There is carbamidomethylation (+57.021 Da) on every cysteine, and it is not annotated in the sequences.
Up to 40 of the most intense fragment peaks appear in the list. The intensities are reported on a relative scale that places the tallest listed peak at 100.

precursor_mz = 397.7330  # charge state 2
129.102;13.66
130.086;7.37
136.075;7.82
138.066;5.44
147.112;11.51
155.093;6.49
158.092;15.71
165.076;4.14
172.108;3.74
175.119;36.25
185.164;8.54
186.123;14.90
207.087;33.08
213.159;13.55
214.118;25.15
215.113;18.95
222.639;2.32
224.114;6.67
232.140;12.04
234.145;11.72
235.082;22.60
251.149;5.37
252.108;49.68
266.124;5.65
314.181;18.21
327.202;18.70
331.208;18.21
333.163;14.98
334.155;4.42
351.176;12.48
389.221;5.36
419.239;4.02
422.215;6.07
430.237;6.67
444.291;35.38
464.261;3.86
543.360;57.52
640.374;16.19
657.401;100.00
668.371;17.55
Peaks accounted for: 158.092 is y1-NH3 | 175.119 is y1 | 185.164 is internal VI-CO | 186.123 is internal NV-CO | 213.159 is internal VI | 214.118 is internal NV | 215.113 is y2-NH3 | 224.114 is a2 | 232.140 is y2 | 235.082 is b2-NH3 | 252.108 is b2 | 314.181 is y3-NH3 | 327.202 is internal NVI | 331.208 is y3 | 333.163 is b3-H2O | 351.176 is b3 | 389.221 is precursor-NH3^2 | 444.291 is y4 | 464.261 is b4 | 543.360 is y5 | 640.374 is y6-NH3 | 657.401 is y6
Match: HNVIVGR [confident]
Modifications: none
Formula: C34H59N13O9
Calculated mass: 793.4559 Da
Precursor mass error: -5.6 ppm
Explained intensity: 77%
Bond coverage: 6 of 6
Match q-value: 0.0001
Protein: Structural maintenance of chromosomes protein 3 (Smc3, Q9CW03)
Taxon: Mus musculus
Measured neutral mass: 793.451 Da
Order not fixed by the main ion series: none

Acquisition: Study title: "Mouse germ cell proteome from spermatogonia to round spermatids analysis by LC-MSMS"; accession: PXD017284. Taxonomy: Mus musculus. Sample details: material: male germ cells; fraction: fraction 3. The peptides result from digestion with trypsin. Run on Q Exactive HF, fragmented with HCD.